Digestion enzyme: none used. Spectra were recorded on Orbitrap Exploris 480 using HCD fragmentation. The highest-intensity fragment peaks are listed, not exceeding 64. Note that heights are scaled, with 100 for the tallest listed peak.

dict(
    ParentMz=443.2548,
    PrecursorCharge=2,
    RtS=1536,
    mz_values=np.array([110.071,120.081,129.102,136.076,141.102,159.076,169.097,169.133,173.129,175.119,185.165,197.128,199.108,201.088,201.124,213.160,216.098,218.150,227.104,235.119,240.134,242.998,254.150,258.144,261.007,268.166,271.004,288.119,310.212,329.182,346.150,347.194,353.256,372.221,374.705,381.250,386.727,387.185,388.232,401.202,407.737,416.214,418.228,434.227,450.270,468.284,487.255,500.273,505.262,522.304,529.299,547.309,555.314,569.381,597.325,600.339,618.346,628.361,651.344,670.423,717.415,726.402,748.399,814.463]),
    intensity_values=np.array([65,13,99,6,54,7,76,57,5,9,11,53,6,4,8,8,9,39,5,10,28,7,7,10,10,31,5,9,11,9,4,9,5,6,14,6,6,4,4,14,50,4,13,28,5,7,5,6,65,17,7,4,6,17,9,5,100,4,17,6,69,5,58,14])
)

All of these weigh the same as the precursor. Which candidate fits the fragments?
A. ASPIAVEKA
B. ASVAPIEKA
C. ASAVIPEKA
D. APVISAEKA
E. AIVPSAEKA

Choice D, APVISAEKA. b and y ions matched to peaks: 5 for A, 8 for B, 6 for C, 12 for D and 8 for E.

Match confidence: 99%
Peak labels: {"y2": 218.150, "y3": 347.194, "y4": 418.228, "y5": 505.262, "y6": 618.346, "y7": 717.415, "y8": 814.463, "y8^2": 407.737, "b2": 169.097, "b3": 268.166, "b4": 381.250, "b5": 468.284, "y2-NH3": 201.124, "y3-H2O": 329.182, "y4-NH3": 401.202, "y5-H2O": 487.255, "y6-H2O": 600.339, "b5-H2O": 450.270, "a2": 141.102, "a4": 353.256, "int SA": 159.076, "int PV-CO": 169.133, "int VI-CO": 185.165, "int PV": 197.128, "int AE": 201.088, "int VI": 213.160, "int EK-H2O": 240.134, "int EK": 258.144, "int SAE": 288.119, "int PVI": 310.212, "int SAEK": 416.214, "int PVISAE": 597.325}